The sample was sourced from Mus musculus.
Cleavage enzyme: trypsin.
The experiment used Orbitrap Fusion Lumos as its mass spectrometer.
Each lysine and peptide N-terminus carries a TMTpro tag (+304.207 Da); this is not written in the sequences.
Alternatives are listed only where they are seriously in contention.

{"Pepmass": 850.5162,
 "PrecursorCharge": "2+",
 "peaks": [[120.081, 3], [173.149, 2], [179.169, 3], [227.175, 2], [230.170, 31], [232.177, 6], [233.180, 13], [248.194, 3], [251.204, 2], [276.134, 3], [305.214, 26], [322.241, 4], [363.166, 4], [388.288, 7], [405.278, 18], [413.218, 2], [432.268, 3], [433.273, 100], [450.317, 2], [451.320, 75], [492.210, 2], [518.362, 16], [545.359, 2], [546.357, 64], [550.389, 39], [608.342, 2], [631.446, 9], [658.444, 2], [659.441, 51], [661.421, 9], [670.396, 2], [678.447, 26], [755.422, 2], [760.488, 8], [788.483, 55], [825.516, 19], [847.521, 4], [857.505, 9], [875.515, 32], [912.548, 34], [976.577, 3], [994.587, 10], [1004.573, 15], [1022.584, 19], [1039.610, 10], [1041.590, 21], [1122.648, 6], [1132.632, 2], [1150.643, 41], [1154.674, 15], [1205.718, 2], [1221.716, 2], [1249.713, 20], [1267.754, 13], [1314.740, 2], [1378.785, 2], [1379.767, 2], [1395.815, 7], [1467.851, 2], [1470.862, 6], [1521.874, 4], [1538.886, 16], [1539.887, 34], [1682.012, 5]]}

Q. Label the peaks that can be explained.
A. 451.32 is y1 +K; 550.39 is y2 +V; 678.45 is y3 +Q; 825.52 is y4 +F; 912.55 is y5 +S; 1041.59 is y6 +E; 1154.67 is y7 +L; 1267.75 is y8 +L; 433.27 is b1 +Q; 546.36 is b2 +L; 659.44 is b3 +L; 788.48 is b4 +E; 875.52 is b5 +S; 1022.58 is b6 +F; 1150.64 is b7 +Q; 1249.71 is b8 +V; 661.42 is y3-NH3; 857.51 is b5-H2O; 1004.57 is b6-H2O; 1132.63 is b7-H2O; 405.28 is a1; 518.36 is a2; 631.45 is a3; 760.49 is a4; 847.52 is a5; 994.59 is a6; 1122.65 is a7; 1221.72 is a8; 227.18 is int LL; 276.13 is int FQ; 363.17 is int SFQ; 492.21 is int ESFQ; 120.08 is imm(F); 305.21 is tag ion

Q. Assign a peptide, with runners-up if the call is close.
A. QLLESFQVK (0.99)

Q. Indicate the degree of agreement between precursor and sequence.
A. theoretical_mz=850.5156; error=+0.8 ppm.

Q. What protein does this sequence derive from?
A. CD9 antigen (Cd9, P40240), residues 169 to 177.

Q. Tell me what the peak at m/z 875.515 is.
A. The m/z 875.515 peak is b5, meaning the first 5 residues (QLLES), charge 1+.